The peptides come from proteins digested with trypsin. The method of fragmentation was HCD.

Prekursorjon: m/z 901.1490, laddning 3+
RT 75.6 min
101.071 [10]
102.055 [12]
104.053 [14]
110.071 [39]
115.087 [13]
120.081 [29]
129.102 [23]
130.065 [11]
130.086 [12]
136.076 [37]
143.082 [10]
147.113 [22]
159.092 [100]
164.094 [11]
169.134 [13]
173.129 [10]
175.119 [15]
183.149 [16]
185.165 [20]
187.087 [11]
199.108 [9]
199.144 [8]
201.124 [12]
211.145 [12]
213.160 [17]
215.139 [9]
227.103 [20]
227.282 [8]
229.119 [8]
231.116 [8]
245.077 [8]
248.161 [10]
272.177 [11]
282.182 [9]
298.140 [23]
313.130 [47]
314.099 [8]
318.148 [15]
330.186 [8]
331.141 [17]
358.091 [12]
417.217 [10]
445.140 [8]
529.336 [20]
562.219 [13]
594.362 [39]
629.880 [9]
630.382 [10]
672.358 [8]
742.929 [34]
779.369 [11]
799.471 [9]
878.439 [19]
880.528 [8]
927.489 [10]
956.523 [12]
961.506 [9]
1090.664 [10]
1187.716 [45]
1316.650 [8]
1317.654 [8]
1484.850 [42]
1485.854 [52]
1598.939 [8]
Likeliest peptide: GSWIDESMVVLPEAPPLHTLPLATK (90%)
Mods: none | Molecular formula: C124H197N29O36S | Calculated monoisotopic mass: 2700.4197 Da | Error: +2.0 ppm | Matched intensity: 71% | Backbone bonds with an ion: 10 of 24 | Neutral mass: 2700.425 Da
Peak identities: 147.113 [y1]; 248.161 [y2]; 529.336 [y5]; 880.528 [y8]; 1090.664 [y10]; 1187.716 [y11]; 594.362 [y11(2+)]; 629.880 [y12(2+)]; 1484.850 [y14]; 742.929 [y14(2+)]; 799.471 [y15(2+)]; 331.141 [b3]; 129.102 [y1-H2O]; 130.086 [y1-NH3]; 313.130 [b3-H2O]; 183.149 [int. LP-CO]; 185.165 [int. VL-CO]; 199.108 [int. PE-CO]; 199.144 [int. VV]; 201.124 [int. ID-CO]; 211.145 [int. LP]; 213.160 [int. VL]; 215.139 [int. TL]; 227.103 [int. PE]; 229.119 [int. ID]; 231.116 [int. MV]; 245.077 [int. DE]; 282.182 [int. PLA]; 298.140 [int. PEA]; 318.148 [int. SMV]; 330.186 [int. MVV]; 417.217 [int. SMVV]; 102.055 [imm. E]; 104.053 [imm. M]; 110.071 [imm. H]; 159.092 [imm. W]; 630.382 [y12(2+) iso1]; 1485.854 [y14 iso1]